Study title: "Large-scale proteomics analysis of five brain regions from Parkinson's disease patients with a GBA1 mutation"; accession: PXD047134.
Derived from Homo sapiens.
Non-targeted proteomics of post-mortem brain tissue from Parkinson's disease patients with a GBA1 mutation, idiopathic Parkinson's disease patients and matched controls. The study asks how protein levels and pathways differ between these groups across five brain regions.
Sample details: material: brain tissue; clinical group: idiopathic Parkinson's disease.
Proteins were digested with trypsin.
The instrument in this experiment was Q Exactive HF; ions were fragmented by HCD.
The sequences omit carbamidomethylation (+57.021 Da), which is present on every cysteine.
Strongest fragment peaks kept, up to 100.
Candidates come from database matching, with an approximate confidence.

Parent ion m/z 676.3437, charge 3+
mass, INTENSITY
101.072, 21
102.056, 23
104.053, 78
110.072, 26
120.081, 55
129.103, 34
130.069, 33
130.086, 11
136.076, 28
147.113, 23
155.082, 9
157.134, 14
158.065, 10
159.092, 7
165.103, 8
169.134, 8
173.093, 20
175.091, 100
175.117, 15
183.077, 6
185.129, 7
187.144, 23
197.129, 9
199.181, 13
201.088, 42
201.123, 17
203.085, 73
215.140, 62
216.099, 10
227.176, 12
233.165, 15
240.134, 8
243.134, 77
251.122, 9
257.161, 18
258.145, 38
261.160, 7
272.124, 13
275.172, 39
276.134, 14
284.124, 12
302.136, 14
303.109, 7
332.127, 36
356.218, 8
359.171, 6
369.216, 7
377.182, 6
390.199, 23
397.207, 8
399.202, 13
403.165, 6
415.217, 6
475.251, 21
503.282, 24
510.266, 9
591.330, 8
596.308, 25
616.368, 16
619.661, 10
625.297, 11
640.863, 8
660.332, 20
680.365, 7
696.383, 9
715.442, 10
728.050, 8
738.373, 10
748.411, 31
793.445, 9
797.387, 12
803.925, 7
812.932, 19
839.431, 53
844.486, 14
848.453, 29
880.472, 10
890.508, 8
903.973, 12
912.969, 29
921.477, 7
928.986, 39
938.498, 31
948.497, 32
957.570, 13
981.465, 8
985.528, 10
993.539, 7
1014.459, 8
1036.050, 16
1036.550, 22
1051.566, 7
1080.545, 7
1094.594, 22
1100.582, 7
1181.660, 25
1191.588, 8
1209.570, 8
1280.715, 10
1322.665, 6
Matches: {"MAEAESQVSHLEVILDQK": "99%"}
Modifications: none
Precursor error: +2.5 ppm
Explained intensity: 58%
Order not fixed by the main ion series: S6-Q7, S9-H10
Assignments: 101.072: imm. Q, 102.056: imm. E, 104.053: imm. M, 110.072: imm. H, 129.103: y1-H2O, 130.086: y1-NH3, 147.113: y1, 173.093: internal AE-CO, 175.091: a2, 183.077: internal AE-H2O, 199.181: internal IL-CO, 201.088: internal AE, 203.085: b2, 215.140: internal LE-CO, 216.099: internal SQ, 227.176: internal IL, 243.134: internal LE, 257.161: y2-H2O, 258.145: y2-NH3, 272.124: internal AEA, 275.172: y2, 332.127: b3, 390.199: y3, 403.165: b4, 503.282: y4, 591.330: y10^2, 616.368: y5, 640.863: y11^2, 696.383: y12-NH3^2, 715.442: y6, 748.411: y13^2, 803.925: y14-H2O^2, 812.932: y14^2, 844.486: y7, 848.453: y15^2, 903.973: y16-H2O^2, 912.969: y16^2, 948.497: y17^2, 957.570: y8, 1181.660: y10, 1280.715: y11